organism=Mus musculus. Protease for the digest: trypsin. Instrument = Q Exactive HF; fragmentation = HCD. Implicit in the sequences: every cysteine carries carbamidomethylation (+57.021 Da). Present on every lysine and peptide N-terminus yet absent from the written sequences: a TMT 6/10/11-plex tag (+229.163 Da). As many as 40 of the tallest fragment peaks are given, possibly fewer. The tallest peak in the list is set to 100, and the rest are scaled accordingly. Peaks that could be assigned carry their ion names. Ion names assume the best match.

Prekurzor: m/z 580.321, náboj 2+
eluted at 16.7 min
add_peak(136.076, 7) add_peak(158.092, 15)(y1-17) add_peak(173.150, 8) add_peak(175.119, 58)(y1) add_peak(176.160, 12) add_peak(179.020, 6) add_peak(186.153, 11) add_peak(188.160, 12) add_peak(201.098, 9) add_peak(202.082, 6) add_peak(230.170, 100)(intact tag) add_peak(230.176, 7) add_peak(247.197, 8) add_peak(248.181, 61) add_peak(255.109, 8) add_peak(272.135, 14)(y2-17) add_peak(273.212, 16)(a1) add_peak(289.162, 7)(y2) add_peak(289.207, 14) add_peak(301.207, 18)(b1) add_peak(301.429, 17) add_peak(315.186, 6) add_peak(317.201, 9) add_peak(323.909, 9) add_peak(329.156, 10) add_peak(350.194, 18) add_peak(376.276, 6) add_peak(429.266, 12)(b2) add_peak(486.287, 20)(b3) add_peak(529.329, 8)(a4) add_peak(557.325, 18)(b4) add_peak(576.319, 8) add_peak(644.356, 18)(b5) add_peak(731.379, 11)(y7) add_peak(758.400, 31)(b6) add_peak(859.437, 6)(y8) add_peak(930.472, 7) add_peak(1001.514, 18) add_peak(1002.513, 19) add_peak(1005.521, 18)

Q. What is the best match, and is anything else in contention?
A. AQGASNLNR [very strong, 99%]

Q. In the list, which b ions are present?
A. b1, b2, b3, b4, b5 and b6.

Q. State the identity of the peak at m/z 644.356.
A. At m/z 644.356: b5, corresponding to the first 5 residues (AQGAS), charge 1+.

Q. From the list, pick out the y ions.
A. y1, y2, y7 and y8.